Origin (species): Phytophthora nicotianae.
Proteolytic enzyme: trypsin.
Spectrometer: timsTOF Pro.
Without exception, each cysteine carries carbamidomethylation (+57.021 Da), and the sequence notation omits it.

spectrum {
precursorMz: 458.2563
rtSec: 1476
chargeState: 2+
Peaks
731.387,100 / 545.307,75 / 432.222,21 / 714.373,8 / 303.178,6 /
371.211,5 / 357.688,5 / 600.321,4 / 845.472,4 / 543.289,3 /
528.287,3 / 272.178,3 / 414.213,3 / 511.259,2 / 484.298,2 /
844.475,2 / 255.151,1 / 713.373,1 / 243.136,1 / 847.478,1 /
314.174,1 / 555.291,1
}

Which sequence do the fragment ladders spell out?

Precursor m/z 458.2563, charge 2+, neutral mass 914.498 Da.

y ladder as read from the C-terminus, with water plus a proton (19.018) as the base:
y? 303.178: +284.160 = a gap that could be Q + R
y? 432.222: +129.044 = E
y? 545.307: +113.085 = L/I
y? 731.387: +186.080 = W
y? 844.475: +113.088 = L/I
What is left from the last y ion to MH+: 71.03 = A

b-ion series, N-terminus onward, starting at 1.007 (a proton):
b? 371.211: +370.204 = a stretch of undetermined residues
b? 484.298: +113.087 = L/I

That gives ALWLE[gap 284.160]; these steps do not settle the rest. L is written for L/I.

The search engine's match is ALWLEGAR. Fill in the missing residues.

284.160 = GAR (calculated 284.160)
Calculated mass 914.497 Da; observed 914.498 Da.

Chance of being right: 0.99
Assigned peaks: 303.18 is y3, 432.22 is y4, 545.31 is y5, 731.39 is y6, 844.48 is y7, 371.21 is b3, 484.30 is b4, 414.21 is y4-H2O, 528.29 is y5-NH3, 713.37 is y6-H2O, 714.37 is y6-NH3, 357.69 is y6-NH3++, 243.14 is internal LE